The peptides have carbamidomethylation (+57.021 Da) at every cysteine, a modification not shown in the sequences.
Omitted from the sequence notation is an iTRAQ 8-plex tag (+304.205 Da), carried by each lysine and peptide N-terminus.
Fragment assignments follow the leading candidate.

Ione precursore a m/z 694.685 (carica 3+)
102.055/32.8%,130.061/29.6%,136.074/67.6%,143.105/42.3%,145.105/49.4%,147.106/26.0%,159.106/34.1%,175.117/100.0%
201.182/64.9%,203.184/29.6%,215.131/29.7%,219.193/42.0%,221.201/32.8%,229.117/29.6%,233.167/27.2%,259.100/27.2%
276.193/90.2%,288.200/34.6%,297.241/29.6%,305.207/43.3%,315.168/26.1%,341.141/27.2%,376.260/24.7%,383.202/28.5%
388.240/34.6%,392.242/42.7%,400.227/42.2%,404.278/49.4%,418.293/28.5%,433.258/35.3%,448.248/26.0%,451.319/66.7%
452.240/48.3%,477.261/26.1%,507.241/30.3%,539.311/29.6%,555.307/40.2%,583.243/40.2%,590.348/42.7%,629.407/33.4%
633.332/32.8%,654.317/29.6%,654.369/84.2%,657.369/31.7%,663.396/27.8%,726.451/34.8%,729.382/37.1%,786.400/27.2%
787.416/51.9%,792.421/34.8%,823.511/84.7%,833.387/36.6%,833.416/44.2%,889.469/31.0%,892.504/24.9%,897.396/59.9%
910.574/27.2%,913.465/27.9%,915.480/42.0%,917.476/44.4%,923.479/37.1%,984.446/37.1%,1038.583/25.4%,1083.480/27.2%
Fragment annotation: 175.12 = y1, 288.20 = y2, 629.41 = y5, 726.45 = y6, 823.51 = y7, 1038.58 = y9, 452.24 = b1, 897.40 = b5, 400.23 = y3-NH3, 892.50 = y8-H2O, 833.39 = b5-CH4SO, 102.06 = imm(E)
Sequence: M[+15.9949]SQDDFQSPPIVELR (confidence 0.99)
Mods: oxidation on M1; Intensity explained: 22%; Protein: Engulfment and cell motility 2 (ELMO2, A0ABI7YMN1); Position in protein: 558-572; Taxon: Felis catus; Measured neutral mass: 2081.033 Da; Order taken from the database: S2-D5, Q7-S8, I11-E13

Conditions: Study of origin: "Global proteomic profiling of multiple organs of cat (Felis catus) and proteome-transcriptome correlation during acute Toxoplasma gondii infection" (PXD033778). Sampled organism(s): Felis catus. Sample details: time: 7 days post-infection. Peptides were generated by digestion with trypsin. Mass spectrometer: TripleTOF 5600.